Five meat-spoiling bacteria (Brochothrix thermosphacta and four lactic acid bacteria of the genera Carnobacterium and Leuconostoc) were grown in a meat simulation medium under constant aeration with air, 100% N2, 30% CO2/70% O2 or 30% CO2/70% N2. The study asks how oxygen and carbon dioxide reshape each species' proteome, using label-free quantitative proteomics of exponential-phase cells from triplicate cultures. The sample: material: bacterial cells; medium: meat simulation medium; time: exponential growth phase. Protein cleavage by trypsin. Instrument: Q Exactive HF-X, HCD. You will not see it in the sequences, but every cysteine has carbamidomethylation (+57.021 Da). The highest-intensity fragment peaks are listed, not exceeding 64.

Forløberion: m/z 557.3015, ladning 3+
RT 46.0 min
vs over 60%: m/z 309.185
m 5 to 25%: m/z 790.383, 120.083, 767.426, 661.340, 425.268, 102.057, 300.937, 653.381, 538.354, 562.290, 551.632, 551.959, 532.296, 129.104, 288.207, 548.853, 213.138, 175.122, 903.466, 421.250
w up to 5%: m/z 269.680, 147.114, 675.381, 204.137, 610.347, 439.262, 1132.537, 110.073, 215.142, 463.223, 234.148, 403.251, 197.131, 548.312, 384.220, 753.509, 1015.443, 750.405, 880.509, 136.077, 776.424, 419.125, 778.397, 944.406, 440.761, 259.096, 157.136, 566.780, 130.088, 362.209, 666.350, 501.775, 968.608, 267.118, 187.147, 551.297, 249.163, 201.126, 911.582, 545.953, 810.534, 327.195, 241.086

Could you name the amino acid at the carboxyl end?
R = arginine.

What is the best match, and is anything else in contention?
RVFEEELNDLHLR
Estimated probability: 99%

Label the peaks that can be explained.
790.383 -> b6, 120.083 -> immonium F, 767.426 -> y6, 661.340 -> b5, 425.268 -> y3, 102.057 -> immonium E, 653.381 -> y5, 538.354 -> y4, 551.632 -> prec-NH3+++, 532.296 -> b4, 288.207 -> y2, 213.138 -> y3++, 175.122 -> y1, 903.466 -> b7, 269.680 -> y4++, 1132.537 -> b9, 110.073 -> immonium H, 403.251 -> b3, 384.220 -> y6++, 750.405 -> y6-NH3, 880.509 -> y7, 440.761 -> y7++, 566.780 -> b9++, 551.297 -> prec-H2O+++, 327.195 -> y5++
Probable second peptide in the scan: RLGISLLGTGK (2+), giving 147.114 -> y1, 204.137 -> y2, 362.209 -> y4, 753.509 -> b7, 810.534 -> b8, 911.582 -> b9, 968.608 -> b10